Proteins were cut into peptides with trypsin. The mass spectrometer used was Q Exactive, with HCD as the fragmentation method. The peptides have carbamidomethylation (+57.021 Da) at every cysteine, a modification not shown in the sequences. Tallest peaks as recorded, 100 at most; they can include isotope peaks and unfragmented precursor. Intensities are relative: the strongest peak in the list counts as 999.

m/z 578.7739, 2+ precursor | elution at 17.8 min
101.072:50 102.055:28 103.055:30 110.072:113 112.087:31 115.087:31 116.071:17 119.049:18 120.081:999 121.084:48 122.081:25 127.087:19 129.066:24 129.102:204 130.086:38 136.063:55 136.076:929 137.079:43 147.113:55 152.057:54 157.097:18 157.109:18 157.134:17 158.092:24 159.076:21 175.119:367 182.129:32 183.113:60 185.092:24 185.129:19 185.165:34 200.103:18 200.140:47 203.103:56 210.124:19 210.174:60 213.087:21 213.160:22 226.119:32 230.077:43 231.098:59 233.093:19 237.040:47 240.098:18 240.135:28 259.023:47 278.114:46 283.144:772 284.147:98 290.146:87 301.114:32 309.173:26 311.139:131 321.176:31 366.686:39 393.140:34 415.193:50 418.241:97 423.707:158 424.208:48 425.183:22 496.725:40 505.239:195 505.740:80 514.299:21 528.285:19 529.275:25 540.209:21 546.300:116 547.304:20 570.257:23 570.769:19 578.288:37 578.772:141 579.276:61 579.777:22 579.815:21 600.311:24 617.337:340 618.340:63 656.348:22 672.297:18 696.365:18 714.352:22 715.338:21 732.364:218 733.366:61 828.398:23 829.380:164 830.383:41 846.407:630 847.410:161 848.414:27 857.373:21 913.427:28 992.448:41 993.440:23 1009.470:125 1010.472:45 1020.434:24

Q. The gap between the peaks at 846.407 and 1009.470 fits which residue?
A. The residue matching the gap of 163.063 is tyrosine (Y), residue mass 163.063.

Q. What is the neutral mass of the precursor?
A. 1155.533 Da, found by subtracting 1.00728 from the m/z and multiplying the difference by 2.

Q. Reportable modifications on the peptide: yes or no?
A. No modification to report.

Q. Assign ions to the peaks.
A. 175.119 y1 +R, 290.146 y2 +D, 418.241 y3 +K, 546.300 y4 +Q, 617.337 y5 +A, 309.173 y5++, 732.364 y6 +D, 366.686 y6++, 846.407 y7 +N, 423.707 y7++, 1009.470 y8 +Y, 505.239 y8++, 311.139 b2 +FY, 425.183 b3 +N, 540.209 b4 +D, 157.109 y1-H2O, 158.092 y1-NH3, 528.285 y4-H2O, 529.275 y4-NH3, 600.311 y5-NH3, 714.352 y6-H2O, 715.338 y6-NH3, 828.398 y7-H2O, 829.380 y7-NH3, 415.193 y7-NH3++, 992.448 y8-NH3, 496.725 y8-NH3++, 283.144 a2, 570.257 precursor-NH3++, 578.772 precursor++, 200.103 int AQ, 230.077 int ND, 278.114 int YN, 301.114 int NDA, 393.140 int YND, 101.072 Q immonium, 112.087 R-NH3 immonium, 120.081 F immonium, 136.076 Y immonium, 121.084 F immonium 13C, 137.079 Y immonium 13C, 284.147 a2 13C, 424.208 y7++ 13C, 505.740 y8++ 13C, 547.304 y4 13C, 579.276 precursor++ 13C, 579.777 precursor++ 13C2, 618.340 y5 13C, 733.366 y6 13C, 830.383 y7-NH3 13C, 847.410 y7 13C, 848.414 y7 13C2, 1010.472 y8 13C

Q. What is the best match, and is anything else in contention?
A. {"FYNDAQKDR": 0.99}